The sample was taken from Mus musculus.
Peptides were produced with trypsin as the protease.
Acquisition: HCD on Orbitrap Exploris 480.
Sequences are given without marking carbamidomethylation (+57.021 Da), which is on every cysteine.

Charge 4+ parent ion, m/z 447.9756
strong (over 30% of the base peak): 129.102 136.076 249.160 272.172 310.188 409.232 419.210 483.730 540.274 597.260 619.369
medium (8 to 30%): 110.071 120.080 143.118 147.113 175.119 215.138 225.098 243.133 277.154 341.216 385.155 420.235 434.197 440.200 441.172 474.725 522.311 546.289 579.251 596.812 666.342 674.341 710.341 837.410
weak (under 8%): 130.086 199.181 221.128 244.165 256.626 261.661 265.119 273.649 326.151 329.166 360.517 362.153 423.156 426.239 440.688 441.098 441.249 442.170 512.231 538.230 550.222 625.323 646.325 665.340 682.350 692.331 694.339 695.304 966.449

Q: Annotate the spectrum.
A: 540.274 y8++; 597.260 b6; 272.172 y2; 136.076 Y immonium; 483.730 y7++; 419.210 y6++; 409.232 y3; 441.172 b4; 110.071 H immonium; 474.725 y7-H2O++; 546.289 y4; 225.098 b2; 175.119 y1; 710.341 b7; 579.251 b6-H2O; 215.138 internal LE-CO; 837.410 y6; 243.133 internal LE; 674.341 y5; 666.342 y11-NH3++; 596.812 y9++; 360.517 y8+++; 625.323 y10++; 682.350 a7; 966.449 y7; 423.156 b4-H2O; 273.649 y4++; 326.151 b3; 329.166 y5-NH3++; 692.331 b7-H2O

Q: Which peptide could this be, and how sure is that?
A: SHTDVGLLEYQHHPR (confidence 0.99)

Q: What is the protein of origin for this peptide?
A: Nuclear receptor corepressor 2 (Ncor2, Q9WU42), residues 33 to 47.

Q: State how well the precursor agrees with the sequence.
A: The calculated m/z comes out at 447.9749, for an error of +1.7 ppm.

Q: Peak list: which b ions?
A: b2, b3, b4, b6 and b7.